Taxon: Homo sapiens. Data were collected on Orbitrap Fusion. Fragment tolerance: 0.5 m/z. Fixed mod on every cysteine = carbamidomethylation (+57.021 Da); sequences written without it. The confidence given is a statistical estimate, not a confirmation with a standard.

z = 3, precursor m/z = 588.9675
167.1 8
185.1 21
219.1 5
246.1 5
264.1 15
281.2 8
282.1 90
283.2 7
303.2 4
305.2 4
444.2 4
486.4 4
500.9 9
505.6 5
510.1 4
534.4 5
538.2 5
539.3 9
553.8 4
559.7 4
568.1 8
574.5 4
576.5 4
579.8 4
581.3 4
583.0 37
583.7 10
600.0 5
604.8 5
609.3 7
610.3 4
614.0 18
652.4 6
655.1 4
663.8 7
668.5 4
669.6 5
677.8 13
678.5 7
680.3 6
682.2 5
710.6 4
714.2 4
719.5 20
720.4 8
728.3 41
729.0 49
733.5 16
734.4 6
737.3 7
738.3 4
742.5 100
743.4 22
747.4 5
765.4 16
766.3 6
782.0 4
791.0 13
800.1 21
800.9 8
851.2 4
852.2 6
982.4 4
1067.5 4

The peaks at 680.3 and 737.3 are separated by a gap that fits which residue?
A gap of 57.0 fits glycine (G), residue mass 57.0.

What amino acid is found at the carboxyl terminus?
R, arginine.

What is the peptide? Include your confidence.
R[Label:13C(6)15N(4)]DGGAAAAGPR[Label:13C(6)15N(4)]PEQEPR[Label:13C(6)15N(4)]
Assignment confidence: 99%

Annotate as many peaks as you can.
[(167.1, "y1-H2O"), (185.1, "y1"), (264.1, "b2-H2O or y2-H2O"), (282.1, "y2 or b2"), (305.2, "b7++"), (500.9, "b11++"), (538.2, "b6"), (539.3, "y4"), (581.3, "a7"), (583.0, "precursor-H2O+++"), (609.3, "b7"), (614.0, "b13++"), (668.5, "y5"), (677.8, "b14++"), (680.3, "b8"), (733.5, "b15-H2O++ or y15-H2O++"), (737.3, "b9"), (738.3, "b9 13C"), (742.5, "y15++ or b15++"), (747.4, "y6-H2O"), (765.4, "y6"), (766.3, "y6 13C"), (791.0, "b16++ or y16-H2O++"), (800.1, "y16++"), (982.4, "b11-H2O")]